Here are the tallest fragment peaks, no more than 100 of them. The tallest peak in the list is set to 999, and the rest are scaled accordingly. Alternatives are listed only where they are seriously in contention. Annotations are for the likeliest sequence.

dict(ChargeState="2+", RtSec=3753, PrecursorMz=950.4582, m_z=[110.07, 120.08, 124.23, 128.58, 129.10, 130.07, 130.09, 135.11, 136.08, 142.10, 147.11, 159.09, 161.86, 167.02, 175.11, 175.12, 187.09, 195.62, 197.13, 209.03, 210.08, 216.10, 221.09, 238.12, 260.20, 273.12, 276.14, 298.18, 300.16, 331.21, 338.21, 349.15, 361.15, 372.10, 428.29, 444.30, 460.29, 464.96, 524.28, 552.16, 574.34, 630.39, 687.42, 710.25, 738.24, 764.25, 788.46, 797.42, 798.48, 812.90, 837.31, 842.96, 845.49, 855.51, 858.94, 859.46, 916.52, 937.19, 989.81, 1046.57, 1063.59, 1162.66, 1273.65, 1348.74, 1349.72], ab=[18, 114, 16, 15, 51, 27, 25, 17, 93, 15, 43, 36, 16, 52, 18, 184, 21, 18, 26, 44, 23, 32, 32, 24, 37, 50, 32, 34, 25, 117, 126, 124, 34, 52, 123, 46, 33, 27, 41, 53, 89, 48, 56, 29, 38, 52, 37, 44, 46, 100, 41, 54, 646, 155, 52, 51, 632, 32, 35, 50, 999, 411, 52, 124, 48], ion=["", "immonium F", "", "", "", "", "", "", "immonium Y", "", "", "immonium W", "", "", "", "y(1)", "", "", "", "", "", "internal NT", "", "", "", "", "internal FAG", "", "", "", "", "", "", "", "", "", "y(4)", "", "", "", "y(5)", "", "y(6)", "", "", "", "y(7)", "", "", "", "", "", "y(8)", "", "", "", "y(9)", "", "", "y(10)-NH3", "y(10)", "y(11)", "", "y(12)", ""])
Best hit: [Carbamyl]-YGQC[Carbamidomethyl]WVFAGTLNTALR
Conf.: 0.90
Runners-up: none close
Calculated monoisotopic mass: 1898.9098 Da
Precursor error: -4.2 ppm
Organism: Homo sapiens

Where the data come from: The sample is from Homo sapiens. Enzyme used for proteolysis: trypsin. Fragmentation used: HCD.